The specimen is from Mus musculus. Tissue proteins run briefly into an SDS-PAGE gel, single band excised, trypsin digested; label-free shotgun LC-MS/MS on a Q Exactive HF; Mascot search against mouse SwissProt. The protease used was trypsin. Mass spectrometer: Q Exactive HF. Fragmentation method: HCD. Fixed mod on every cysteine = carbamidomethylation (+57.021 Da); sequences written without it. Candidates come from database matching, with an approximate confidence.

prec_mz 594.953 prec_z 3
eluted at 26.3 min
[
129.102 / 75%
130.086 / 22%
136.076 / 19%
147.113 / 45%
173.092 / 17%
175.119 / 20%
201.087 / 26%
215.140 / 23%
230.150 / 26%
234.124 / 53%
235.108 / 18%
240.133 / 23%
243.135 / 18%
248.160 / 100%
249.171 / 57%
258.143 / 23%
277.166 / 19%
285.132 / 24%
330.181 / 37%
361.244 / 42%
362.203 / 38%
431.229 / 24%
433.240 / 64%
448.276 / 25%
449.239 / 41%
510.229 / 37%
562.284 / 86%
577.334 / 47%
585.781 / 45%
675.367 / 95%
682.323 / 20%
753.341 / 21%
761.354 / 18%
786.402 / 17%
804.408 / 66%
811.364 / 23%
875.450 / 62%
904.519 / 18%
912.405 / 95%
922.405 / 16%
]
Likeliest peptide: QKYEETQAELEASQK selected as M+1
How sure: about even, 45%
Alternatives: QKYEETQ[Deamidated]AELEASQK (less likely, 35%); Q[Deamidated]KYEETQAELEASQK (less likely, 5%)
From protein: Myosin-4 (Myh4, Q5SX39) | Location: 1462-1476 | Organism: Mus musculus
Annotated peaks, taking the likeliest candidate:
y1-H2O	129.102
y1-NH3	130.086
imm Y	136.076
y1	147.113
y3-NH3²⁺	173.092
b2-NH3	240.133
y2-NH3	258.143
y3	362.203
y4	433.240
y5	562.284
y6	675.367
y7-H2O	786.402
y7	804.408
y8	875.450